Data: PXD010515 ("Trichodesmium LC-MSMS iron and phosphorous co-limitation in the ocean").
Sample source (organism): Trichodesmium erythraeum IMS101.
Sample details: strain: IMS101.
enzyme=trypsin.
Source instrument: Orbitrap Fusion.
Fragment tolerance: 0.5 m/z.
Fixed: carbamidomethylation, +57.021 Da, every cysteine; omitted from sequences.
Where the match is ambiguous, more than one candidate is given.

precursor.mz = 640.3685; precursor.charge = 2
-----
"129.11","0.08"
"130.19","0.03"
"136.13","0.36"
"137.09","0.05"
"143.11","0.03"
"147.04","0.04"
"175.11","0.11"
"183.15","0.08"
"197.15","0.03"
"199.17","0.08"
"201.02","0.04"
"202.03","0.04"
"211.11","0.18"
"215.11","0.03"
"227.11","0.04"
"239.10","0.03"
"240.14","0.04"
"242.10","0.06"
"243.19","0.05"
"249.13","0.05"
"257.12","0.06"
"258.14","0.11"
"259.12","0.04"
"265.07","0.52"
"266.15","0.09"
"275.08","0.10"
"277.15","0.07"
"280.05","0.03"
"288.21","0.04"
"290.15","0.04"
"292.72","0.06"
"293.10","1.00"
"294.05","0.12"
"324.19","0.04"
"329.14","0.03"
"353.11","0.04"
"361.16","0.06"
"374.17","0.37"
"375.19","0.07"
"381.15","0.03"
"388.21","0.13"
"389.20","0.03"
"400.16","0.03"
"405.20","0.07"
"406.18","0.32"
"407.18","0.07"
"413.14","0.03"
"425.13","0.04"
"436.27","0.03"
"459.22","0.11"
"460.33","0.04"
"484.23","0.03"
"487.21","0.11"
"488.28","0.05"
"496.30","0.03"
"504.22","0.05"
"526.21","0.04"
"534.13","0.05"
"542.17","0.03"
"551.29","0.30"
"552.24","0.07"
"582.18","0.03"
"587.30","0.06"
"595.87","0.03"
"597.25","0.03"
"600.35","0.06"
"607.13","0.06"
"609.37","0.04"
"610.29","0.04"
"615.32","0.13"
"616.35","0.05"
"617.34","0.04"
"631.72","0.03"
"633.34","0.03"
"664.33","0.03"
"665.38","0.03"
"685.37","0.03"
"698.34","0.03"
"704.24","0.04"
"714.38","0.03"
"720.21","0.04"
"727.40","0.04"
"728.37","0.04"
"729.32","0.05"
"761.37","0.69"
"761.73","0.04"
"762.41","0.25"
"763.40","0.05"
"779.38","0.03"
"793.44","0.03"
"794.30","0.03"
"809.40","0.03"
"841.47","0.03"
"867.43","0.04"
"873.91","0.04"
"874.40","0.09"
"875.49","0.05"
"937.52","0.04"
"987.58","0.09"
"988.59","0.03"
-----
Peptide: YELIPIYIQK (prob. 0.99)
Modifications: none
Chemical formula: C63H98N12O16
Mass error: +0.1 ppm
Explained intensity: 44%
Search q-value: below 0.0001
Source protein: D-alanine--D-alanine ligase (ddl, Q10X06)
Organism: Trichodesmium erythraeum
Precursor neutral mass: 1278.722 Da
Order taken from the database: Y1-E2, I8-Q9
Labelled peaks:
129.11	y1-H2O
147.04	y1
257.12	y2-H2O
258.14	y2-NH3
265.07	a2
275.08	b2-H2O or y2
293.10	b2
388.21	y3
389.20	y3 isotope
406.18	b3
407.18	b3 isotope
551.29	y4
552.24	y4 isotope
664.33	y5
729.32	b6
761.37	y6
874.40	b7-H2O or y7
987.58	y8
988.59	y8 isotope